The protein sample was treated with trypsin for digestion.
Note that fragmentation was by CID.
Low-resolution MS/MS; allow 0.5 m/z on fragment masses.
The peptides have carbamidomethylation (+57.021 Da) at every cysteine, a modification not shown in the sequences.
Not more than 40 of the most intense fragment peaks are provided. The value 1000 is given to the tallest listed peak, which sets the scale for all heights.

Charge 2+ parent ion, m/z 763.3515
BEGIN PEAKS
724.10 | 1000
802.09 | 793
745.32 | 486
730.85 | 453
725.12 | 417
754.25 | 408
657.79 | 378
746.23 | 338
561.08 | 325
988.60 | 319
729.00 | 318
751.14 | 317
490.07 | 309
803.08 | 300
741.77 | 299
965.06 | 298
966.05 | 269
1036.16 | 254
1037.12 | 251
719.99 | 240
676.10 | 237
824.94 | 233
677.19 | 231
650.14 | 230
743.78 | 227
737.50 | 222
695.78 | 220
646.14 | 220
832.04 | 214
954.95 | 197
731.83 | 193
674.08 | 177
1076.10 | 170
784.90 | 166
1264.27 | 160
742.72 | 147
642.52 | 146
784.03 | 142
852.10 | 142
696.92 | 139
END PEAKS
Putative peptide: EFNPWQYADLSGV, probability 0.90
Modified residues: none
Molecular formula: C71H96N16O22
Precursor error: -0.0 ppm
Matched intensity: 43%
Bonds covered: 5 of 12
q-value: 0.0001
Observed mass: 1524.688 Da
Fragment annotation: y5 (490.07), y6 (561.08), y7 (724.10), y8 (852.10), b5 (674.08), b6 (802.09), b7 (965.06), b8 (1036.16), b10 (1264.27), b6-H2O (784.03), a5 (646.14), p-H2O++ (754.25), y7 isotope (725.12), b6 isotope (803.08)